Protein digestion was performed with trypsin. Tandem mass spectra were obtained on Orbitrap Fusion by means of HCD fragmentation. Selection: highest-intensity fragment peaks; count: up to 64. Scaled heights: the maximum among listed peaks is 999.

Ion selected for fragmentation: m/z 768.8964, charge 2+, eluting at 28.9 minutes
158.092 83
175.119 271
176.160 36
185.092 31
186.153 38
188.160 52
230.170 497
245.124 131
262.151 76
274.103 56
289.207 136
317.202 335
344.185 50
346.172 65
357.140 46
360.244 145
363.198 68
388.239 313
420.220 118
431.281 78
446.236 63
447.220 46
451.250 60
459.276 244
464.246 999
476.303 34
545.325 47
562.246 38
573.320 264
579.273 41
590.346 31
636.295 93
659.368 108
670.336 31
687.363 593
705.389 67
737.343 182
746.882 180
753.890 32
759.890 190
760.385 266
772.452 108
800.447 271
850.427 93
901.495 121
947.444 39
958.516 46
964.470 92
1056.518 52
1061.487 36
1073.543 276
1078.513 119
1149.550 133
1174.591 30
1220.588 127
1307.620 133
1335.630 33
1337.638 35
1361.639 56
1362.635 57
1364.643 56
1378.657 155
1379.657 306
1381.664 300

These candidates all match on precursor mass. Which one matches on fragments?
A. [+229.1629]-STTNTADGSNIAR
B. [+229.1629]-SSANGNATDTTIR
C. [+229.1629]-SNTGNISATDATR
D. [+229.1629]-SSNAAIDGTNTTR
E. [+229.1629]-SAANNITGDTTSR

E fits best.

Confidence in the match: near certain
Assignments:
y1 175.119
y2 262.151
y3 363.198
y4 464.246
y5 579.273
y6 636.295
y7 737.343
y8 850.427
y9 964.470
y10 1078.513
y11 1149.550
y12 1220.588
b1 317.202
b2 388.239
b3 459.276
b4 573.320
b5 687.363
b6 800.447
b7 901.495
b8 958.516
b9 1073.543
b10 1174.591
y1-NH3 158.092
y2-NH3 245.124
y3-NH3 346.172
y4-H2O 446.236
y4-NH3 447.220
y5-NH3 562.246
y9-NH3 947.444
y10-NH3 1061.487
b5-NH3 670.336
b9-NH3 1056.518
a1 289.207
a2 360.244
a3 431.281
a4 545.325
a5 659.368
a6 772.452
precursor-H2O++ 759.890
precursor-NH3++ 760.385
internal-TGD 274.103
whole tag 230.170